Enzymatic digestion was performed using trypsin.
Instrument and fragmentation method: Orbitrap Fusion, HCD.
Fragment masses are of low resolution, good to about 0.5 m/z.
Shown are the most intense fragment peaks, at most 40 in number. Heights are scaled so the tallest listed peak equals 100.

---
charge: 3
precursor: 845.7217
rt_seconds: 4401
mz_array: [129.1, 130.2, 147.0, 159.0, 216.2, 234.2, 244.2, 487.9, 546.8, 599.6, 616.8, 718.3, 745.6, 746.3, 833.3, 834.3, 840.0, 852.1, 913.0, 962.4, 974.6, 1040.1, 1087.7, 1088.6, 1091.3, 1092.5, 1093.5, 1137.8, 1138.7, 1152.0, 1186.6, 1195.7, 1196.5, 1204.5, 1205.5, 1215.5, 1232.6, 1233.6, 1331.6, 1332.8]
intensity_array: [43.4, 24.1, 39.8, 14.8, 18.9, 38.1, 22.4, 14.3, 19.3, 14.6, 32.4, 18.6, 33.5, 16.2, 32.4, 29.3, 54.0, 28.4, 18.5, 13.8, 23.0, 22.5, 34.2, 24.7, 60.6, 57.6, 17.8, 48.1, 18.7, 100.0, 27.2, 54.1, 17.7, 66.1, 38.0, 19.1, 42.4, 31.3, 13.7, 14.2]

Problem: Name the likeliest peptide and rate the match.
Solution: SVDRMEDEELVSEFRTFCQSK 0.99

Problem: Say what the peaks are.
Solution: 129.1 y1-H2O, 147.0 y1, 159.0 a2, 234.2 y2, 616.8 y10^2+, 718.3 b6, 745.6 y18^3+, 833.3 b7, 840.0 prec-H2O^3+, 852.1 y14^2+, 962.4 b8, 1087.7 b18^2+, 1091.3 b9, 1204.5 b10, 1205.5 b10 M+1, 1215.5 y10-NH3 or y20-H2O^2+, 1232.6 y10, 1233.6 y10 M+1, 1331.6 y11, 1332.8 y11 M+1

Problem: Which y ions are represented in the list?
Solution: y1, y2, y10, y11, y14 and y18.

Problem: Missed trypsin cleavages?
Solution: 2, C-terminal to R4 and R15.